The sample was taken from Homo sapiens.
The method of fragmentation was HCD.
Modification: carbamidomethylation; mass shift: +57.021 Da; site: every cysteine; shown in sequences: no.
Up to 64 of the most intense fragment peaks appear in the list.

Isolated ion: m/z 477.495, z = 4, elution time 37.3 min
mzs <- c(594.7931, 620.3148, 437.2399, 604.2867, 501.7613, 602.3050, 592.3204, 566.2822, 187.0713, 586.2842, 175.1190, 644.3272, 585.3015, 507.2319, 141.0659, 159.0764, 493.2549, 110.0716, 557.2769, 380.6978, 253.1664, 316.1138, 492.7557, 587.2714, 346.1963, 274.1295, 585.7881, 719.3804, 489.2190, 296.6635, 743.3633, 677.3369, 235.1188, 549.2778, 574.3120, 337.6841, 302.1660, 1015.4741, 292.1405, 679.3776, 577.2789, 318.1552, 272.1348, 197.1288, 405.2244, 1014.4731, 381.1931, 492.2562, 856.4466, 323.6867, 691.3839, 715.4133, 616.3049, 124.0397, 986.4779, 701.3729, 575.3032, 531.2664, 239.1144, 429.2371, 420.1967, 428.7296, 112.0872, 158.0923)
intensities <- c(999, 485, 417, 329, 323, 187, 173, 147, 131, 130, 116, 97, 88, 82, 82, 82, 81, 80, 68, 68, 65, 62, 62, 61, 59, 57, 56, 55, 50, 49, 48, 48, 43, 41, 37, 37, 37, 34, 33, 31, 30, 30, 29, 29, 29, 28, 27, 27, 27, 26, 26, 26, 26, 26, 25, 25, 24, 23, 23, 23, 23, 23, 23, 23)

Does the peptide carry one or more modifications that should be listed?
No, there is none to report.

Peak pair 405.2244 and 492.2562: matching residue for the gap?
Gap of 87.0318 observed, consistent with residue mass 87.0320 for serine (S).

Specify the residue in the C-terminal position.
Arginine, symbol R.

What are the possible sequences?
GPHLSGAVGEEIRPSMNR [99%]

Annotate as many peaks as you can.
imm(H) = 110.0716; imm(R-NH3) = 112.0872; y1-NH3 = 158.0923; int(GE-CO) = 159.0764; y1 = 175.1190; int(GE) = 187.0713; int(PH) = 235.1188; y2-NH3 = 272.1348; b3-H2O = 274.1295; b3 = 292.1405; int(GEE) = 316.1138; y6++ = 380.6978; b4 = 405.2244; y7-NH3++ = 428.7296; y7++ = 437.2399; y4-H2O = 489.2190; b5 = 492.2562; y8-H2O++ = 492.7557; y8++ = 501.7613; y4 = 507.2319; b6-H2O = 531.2664; b6 = 549.2778; y9-H2O++ = 557.2769; y9++ = 566.2822; y10-H2O++ = 585.7881; a7 = 592.3204; y10++ = 594.7931; b7-H2O = 602.3050; y5 = 604.2867; b7 = 620.3148; y11++ = 644.3272; a8 = 691.3839; b8-H2O = 701.3729; b8 = 719.3804; y6-NH3 = 743.3633; y7-NH3 = 856.4466

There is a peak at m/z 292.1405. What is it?
m/z 292.1405 is labelled b3, which refers to the first 3 residues (GPH), charge 1+.

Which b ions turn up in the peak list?
b3, b4, b5, b6, b7 and b8.

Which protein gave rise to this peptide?
GRB2-related adapter protein 2 (GRAP2, O75791), residues 167 to 184.

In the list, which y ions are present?
y1, y4, y5, y6, y7, y8, y9, y10 and y11.